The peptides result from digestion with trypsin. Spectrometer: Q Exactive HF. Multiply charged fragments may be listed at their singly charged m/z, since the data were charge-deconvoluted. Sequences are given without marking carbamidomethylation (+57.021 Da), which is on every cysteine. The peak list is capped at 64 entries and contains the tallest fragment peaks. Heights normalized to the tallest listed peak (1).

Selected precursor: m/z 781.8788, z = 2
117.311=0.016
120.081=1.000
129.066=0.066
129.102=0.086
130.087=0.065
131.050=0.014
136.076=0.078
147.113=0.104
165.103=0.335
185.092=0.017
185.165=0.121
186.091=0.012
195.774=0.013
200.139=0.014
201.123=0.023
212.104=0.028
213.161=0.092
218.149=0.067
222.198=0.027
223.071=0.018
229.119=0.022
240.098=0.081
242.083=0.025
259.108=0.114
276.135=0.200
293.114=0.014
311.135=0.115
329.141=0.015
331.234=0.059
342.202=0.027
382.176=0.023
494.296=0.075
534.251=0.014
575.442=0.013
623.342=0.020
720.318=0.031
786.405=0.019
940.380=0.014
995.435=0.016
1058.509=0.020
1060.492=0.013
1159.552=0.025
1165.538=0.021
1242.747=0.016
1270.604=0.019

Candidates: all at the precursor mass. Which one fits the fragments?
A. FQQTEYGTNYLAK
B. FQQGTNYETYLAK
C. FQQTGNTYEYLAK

The answer is C, FQQTGNTYEYLAK. For the b and y ions, the match counts are 7 for A, 6 for B and 9 for C.

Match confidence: 0.99
Peaks accounted for: 120.081 (F immonium), 276.135 (b2), 259.108 (b2-NH3), 147.113 (y1), 129.102 (y1-H2O), 136.076 (Y immonium), 494.296 (y4), 218.149 (y2), 130.087 (y1-NH3), 331.234 (y3), 1159.552 (y10), 201.123 (y2-NH3), 1058.509 (y9), 623.342 (y5), 1270.604 (y11-NH3), 786.405 (y6), 293.114 (internal YE), 200.139 (y2-H2O)